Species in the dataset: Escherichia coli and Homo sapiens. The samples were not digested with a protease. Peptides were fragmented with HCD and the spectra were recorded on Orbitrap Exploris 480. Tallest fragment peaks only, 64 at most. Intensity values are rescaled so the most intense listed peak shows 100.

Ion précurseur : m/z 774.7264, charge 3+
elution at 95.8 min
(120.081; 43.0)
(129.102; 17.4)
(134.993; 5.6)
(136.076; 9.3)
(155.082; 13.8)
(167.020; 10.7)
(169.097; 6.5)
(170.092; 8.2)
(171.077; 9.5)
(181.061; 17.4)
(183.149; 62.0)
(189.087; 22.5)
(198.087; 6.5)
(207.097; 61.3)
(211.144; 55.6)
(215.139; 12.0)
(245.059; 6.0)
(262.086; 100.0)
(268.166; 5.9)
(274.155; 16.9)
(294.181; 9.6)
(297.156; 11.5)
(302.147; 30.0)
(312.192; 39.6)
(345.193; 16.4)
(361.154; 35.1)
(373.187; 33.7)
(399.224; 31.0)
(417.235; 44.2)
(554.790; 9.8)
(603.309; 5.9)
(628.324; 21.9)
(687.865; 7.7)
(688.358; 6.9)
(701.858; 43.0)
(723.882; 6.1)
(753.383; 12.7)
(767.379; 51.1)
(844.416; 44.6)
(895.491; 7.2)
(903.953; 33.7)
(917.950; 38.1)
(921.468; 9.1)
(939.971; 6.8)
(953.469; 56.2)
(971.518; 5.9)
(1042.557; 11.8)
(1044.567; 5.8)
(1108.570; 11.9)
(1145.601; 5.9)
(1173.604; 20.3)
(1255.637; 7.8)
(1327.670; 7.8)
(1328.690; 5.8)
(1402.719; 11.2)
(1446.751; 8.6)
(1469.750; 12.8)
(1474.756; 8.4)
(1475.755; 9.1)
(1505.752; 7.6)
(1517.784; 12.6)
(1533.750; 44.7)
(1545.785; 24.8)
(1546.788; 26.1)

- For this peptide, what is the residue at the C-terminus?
  It is serine (S).

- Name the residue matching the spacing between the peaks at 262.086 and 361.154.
  It works out to 99.068, which fits valine (V) (residue mass 99.068).

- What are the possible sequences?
  1. NM[+15.9949]VPFPRLHFFMPGFAPLTS 0.99

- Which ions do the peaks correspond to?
  120.081 -> immonium F, 155.082 -> internal PG, 169.097 -> internal AP, 183.149 -> internal PL-CO, 189.087 -> y2-H2O, 198.087 -> b2-CH4SO, 207.097 -> y2, 211.144 -> internal PL, 215.139 -> internal LT, 245.059 -> b2-NH3, 262.086 -> b2, 294.181 -> internal PLT-H2O, 297.156 -> b3-CH4SO, 312.192 -> internal PLT, 361.154 -> b3, 373.187 -> internal PGFA, 399.224 -> y4-H2O, 417.235 -> y4, 554.790 -> b9++, 628.324 -> b10++, 701.858 -> b11++, 767.379 -> b12++, 844.416 -> b14++, 917.950 -> b15++, 953.469 -> b16++, 971.518 -> b8, 1044.567 -> b9-CH4SO, 1108.570 -> b9, 1255.637 -> b10, 1402.719 -> b11, 1469.750 -> b12-CH4SO, 1505.752 -> a12, 1533.750 -> b12

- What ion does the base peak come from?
  The annotation at m/z 262.086 is b2, which stands for the first 2 residues (NM), charge 1+.

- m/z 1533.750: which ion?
  mz=1533.750; ion=b12; description=the first 12 residues (NMVPFPRLHFFM), charge 1+

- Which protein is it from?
  Tubulin beta-4A chain (TUBB4A, P04350, Homo sapiens), residues 256 to 275 (not unique: other genes encoding it, 7).

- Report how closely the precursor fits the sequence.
  Error +3.6 ppm vs. calculated m/z 774.7236.